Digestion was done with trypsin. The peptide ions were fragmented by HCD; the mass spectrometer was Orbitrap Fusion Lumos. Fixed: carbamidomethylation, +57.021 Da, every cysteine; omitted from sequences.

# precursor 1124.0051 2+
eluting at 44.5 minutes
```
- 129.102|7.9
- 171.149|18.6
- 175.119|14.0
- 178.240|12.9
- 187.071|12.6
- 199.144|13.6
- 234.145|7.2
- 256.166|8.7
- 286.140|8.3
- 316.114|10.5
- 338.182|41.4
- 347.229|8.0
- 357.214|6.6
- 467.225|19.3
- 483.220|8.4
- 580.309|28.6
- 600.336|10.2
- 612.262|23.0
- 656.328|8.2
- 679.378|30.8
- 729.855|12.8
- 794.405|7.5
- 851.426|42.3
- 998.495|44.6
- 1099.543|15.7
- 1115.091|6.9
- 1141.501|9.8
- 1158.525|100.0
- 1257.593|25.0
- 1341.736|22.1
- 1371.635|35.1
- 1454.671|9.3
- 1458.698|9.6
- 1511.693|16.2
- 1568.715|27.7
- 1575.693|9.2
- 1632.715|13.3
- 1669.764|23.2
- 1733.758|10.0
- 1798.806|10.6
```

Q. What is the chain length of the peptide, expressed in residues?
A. Its length is 20 residues.

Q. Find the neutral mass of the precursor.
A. Subtract 1.00728 from the m/z and multiply the result by 2: 2245.996 Da.

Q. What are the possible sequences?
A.
* VVGEETGGM(ox)NVCFGDVLEYR (confidence 99%)

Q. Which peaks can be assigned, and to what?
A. a2 (171.149); y1 (175.119); internal-GE (187.071); b2 (199.144); b3 (256.166); internal-VGE (286.140); internal-GEE (316.114); y2 (338.182); y3 (467.225); y4 (580.309); y5 (679.378); y6 (794.405); y7 (851.426); y8 (998.495); y9-NH3 (1141.501); y9 (1158.525); y10 (1257.593); y11 (1371.635); y12-CH4SO (1454.671); y13-CH4SO (1511.693); y14-CH4SO (1568.715); y13 (1575.693); y14 (1632.715); y15-CH4SO (1669.764); y15 (1733.758); y16-CH4SO (1798.806)

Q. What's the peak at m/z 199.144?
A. The peak at m/z 199.144 is the ion b2, which here means the first 2 residues (VV), charge 1+.

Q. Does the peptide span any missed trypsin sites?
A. There are none.